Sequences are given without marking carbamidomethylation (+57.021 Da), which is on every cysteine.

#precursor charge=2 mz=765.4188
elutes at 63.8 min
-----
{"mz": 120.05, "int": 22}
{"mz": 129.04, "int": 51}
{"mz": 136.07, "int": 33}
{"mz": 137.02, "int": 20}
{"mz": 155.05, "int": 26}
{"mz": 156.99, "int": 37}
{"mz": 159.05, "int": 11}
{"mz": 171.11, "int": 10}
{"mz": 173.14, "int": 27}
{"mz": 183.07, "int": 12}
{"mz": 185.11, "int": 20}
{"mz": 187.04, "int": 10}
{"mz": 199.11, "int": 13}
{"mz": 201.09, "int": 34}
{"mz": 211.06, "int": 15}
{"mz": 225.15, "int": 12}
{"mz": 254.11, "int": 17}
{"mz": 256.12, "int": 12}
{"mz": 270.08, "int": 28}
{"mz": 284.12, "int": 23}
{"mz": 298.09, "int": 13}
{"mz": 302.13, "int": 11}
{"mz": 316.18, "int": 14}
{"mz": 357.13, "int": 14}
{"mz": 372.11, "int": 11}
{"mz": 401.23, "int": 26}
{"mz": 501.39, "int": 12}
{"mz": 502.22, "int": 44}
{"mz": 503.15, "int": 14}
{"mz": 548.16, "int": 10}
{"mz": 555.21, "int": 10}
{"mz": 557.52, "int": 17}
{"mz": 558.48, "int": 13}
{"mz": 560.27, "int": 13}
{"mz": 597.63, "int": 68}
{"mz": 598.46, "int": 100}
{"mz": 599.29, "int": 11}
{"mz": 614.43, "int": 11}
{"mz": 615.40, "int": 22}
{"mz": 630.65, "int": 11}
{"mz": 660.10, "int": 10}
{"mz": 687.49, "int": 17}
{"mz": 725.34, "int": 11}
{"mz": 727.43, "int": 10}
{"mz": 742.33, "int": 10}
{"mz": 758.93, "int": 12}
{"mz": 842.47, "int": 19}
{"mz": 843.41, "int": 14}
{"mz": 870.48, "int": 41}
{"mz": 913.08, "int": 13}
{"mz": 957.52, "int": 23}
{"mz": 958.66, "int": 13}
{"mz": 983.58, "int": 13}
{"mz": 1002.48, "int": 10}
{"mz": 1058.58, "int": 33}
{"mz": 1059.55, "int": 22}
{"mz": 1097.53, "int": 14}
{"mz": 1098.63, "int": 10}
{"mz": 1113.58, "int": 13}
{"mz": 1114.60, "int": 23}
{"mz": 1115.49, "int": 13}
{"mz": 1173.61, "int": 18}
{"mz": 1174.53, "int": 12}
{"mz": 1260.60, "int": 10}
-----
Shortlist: {"GVISDTDNLLTFVK(+8.01)": "almost certain, 99%"}
PTMs: a heavy SILAC label on K14; Elemental formula: C62[13C]6H112N14[15N]2O23; Theoretical neutral mass: 1528.8228 Da; Intensity explained: 38%; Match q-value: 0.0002; From protein: General negative regulator of transcription subunit 1 (CDC39, P25655); Residues: 1604-1617; Protein's organism: Saccharomyces cerevisiae; Order not shown by the fragments: G1-V2, N8-L9
Labelled peaks: 129.04 is a2+; 502.22 is y4+; 156.99 is b2+; 1058.58 is y9+; 270.08 is b3+; 401.23 is y3+; 155.05 is y1+; 957.52 is y8+; 615.40 is y5+; 1059.55 is y9+ iso1; 120.05 is Imm-F; 842.47 is y7+; 1173.61 is y10+; 687.49 is y12++; 254.11 is y2+; 357.13 is b4+; 503.15 is y4+ iso1; 958.66 is y8+ iso1; 1174.53 is y10+ iso1; 1260.60 is y11+; 555.21 is b6-H2O+

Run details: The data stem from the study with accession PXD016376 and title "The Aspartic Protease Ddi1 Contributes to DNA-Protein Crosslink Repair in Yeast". Taxonomy: Saccharomyces cerevisiae. Recorded for this sample: material: chromatin fraction. The proteins underwent trypsin digestion. Instrument used: Orbitrap Fusion. Fragmentation used: HCD. Fragment tolerance: 0.5 m/z.